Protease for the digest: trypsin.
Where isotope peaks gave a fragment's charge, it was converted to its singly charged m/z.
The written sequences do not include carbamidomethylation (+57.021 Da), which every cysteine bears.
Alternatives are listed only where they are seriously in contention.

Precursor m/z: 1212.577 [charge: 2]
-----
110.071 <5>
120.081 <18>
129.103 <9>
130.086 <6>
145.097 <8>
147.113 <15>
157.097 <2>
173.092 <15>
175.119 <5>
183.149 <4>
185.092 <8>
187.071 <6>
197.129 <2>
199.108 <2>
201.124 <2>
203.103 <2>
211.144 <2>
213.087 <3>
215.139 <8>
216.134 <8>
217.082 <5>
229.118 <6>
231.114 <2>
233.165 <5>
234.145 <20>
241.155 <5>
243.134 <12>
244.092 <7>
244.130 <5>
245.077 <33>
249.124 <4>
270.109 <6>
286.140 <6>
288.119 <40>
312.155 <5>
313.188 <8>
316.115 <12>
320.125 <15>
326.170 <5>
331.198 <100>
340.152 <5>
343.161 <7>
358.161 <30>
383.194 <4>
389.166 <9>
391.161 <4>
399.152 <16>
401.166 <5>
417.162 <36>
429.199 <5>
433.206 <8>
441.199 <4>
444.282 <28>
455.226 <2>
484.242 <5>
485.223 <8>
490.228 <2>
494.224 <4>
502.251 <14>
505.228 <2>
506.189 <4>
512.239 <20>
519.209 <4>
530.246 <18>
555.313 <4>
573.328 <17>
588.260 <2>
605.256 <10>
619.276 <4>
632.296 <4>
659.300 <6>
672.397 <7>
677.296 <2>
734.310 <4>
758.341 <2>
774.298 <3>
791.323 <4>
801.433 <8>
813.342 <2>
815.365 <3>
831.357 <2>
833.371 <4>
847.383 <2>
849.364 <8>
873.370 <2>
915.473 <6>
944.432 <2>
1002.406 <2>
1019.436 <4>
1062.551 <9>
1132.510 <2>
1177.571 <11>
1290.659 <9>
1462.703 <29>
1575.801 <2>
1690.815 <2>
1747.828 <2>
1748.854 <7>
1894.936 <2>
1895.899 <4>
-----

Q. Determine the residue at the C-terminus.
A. Lysine (K).

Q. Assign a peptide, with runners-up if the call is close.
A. TADELFGDIGDIDFNEVELPSK (confident)

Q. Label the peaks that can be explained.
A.
* 147.113 = y1
* 234.145 = y2
* 331.198 = y3
* 444.282 = y4
* 573.328 = y5
* 672.397 = y6
* 801.433 = y7
* 915.473 = y8
* 1062.551 = y9
* 1177.571 = y10
* 1290.659 = y11
* 1462.703 = y13
* 1575.801 = y14
* 1690.815 = y15
* 1747.828 = y16
* 173.092 = b2
* 288.119 = b3
* 417.162 = b4
* 530.246 = b5
* 849.364 = b8
* 129.103 = y1-H2O
* 130.086 = y1-NH3
* 216.134 = y2-H2O
* 313.188 = y3-H2O
* 555.313 = y5-H2O
* 270.109 = b3-H2O
* 399.152 = b4-H2O
* 512.239 = b5-H2O
* 659.300 = b6-H2O
* 831.357 = b8-H2O
* 944.432 = b9-H2O
* 145.097 = a2
* 389.166 = a4
* 502.251 = a5
* 157.097 = internal PS-CO
* 183.149 = internal LP-CO
* 185.092 = internal PS
* 187.071 = internal AD
* 201.124 = internal DI-CO
* 211.144 = internal LP
* 215.139 = internal EL-CO
* 217.082 = internal DE-CO
* 229.118 = internal DI
* 243.134 = internal EL
* 244.092 = internal NE
* 245.077 = internal DE
* 286.140 = internal GDI
* 316.115 = internal ADE
* 320.125 = internal FGD
* 340.152 = internal DEL-H2O
* 343.161 = internal NEV
* 358.161 = internal DEL
* 391.161 = internal FNE
* 401.166 = internal DIGD
* 429.199 = internal ADEL
* 433.206 = internal LFGD
* 490.228 = internal IDFN
* 505.228 = internal DELF
* 506.189 = internal DFNE
* 120.081 = imm. F

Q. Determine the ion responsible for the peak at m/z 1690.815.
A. The identity of the m/z 1690.815 peak is y15: the last 15 residues (DIGDIDFNEVELPSK), charge 1+.

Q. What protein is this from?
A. SFRICE_021658 (SFRICE_021658, A0A2H1WQI1, Spodoptera frugiperda), residues 99 to 120 (shared; other genes: 1).

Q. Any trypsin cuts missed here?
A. There are none.